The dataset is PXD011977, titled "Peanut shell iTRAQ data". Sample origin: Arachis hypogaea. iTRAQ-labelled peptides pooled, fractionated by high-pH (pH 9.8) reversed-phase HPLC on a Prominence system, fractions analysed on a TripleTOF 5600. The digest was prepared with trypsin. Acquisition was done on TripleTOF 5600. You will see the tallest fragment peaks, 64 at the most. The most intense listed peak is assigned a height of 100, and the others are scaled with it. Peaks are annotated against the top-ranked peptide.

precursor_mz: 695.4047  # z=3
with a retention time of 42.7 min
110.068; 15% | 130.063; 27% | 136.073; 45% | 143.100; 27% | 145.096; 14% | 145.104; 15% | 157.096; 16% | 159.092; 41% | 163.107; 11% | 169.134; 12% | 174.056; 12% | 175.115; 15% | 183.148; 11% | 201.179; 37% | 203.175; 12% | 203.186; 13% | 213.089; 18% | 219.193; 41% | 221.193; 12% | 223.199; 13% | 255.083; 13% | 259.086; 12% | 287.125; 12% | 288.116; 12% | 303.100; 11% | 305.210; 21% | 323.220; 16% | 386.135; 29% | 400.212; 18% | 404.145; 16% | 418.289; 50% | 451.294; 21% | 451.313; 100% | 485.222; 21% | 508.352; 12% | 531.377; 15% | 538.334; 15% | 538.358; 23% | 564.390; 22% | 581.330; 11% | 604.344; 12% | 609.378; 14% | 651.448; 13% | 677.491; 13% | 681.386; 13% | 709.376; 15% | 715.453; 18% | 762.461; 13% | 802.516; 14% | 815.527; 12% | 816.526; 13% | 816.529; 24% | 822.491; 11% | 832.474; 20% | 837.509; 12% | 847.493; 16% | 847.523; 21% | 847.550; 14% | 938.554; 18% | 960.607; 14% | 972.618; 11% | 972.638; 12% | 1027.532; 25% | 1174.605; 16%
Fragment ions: imm. W at 159.09, b1 at 418.29, y1 at 451.31, b2 at 531.38, y2 at 538.36, b4-18 at 715.45, y4-18 at 762.46, b5 at 847.52, y6 at 938.55, b6 at 960.61
Best match: [+304.2054]-ILTTNLWSAELSK[+304.2054]
Chance of being right: 65%
Runners-up: [+304.2054]-IITTNIWSAELSK[+304.2054] 30%
The sequence fits with Ile and with Leu.
Measured neutral mass: 2083.192 Da